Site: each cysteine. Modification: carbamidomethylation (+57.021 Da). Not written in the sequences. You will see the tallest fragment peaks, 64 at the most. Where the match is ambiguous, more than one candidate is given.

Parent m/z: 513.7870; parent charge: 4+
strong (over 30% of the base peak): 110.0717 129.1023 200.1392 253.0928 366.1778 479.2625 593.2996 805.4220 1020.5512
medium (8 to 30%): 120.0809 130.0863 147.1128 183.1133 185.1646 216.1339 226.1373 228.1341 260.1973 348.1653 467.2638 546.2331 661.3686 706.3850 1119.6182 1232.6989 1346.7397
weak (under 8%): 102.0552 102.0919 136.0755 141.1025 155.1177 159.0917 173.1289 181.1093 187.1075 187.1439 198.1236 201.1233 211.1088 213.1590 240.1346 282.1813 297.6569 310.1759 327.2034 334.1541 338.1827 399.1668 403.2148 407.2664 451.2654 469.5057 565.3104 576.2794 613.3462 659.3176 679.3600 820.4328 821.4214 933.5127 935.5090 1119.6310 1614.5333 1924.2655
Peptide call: HDIININLVSKPDWFLK
Chance of being right: 99%
Mods: none; Chemical formula: C97H150N24O25; Theoretical neutral mass: 2051.1204 Da; Mass error: -0.7 ppm; Matched intensity: 88%; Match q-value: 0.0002; From protein: Glutathione S-transferase omega (gsto2, A0AB32T4I1); Protein positions: 104-120; Species: Danio rerio; Precursor neutral mass: 2051.119 Da; Stretches of unproven order: H1-D2, P12-W14
Fragment matches:
110.0717  immonium H
120.0809  immonium F
129.1023  y1-H2O
130.0863  y1-NH3
147.1128  y1
159.0917  immonium W
185.1646  int(LV-CO)
187.1075  int(VS)
198.1236  int(SK-H2O)
200.1392  int(IN-CO)
213.1590  int(LV)
216.1339  int(SK)
228.1341  int(IN)
240.1346  b4 2+
253.0928  b2
260.1973  y2
327.2034  int(NLV)
334.1541  int(WF)
338.1827  a3
348.1653  b3-H2O
366.1778  b3
399.1668  int(PDW)
403.2148  y6 2+
407.2664  y3
451.2654  a4
467.2638  b8 2+
479.2625  b4
546.2331  int(PDWF)
565.3104  a5
576.2794  b5-NH3
593.2996  b5
659.3176  int(PDWFL)
706.3850  b6
805.4220  y6
820.4328  b7
933.5127  b8
1020.5512  y8
1119.6182  b10
1232.6989  y10
1346.7397  y11

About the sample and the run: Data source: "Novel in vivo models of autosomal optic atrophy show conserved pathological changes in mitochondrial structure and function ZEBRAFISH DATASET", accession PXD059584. Organism(s): Danio rerio. Cleavage enzyme: trypsin. Measurements were performed with Q Exactive as the instrument. Multiply charged fragments may be listed at their singly charged m/z, since the data were charge-deconvoluted.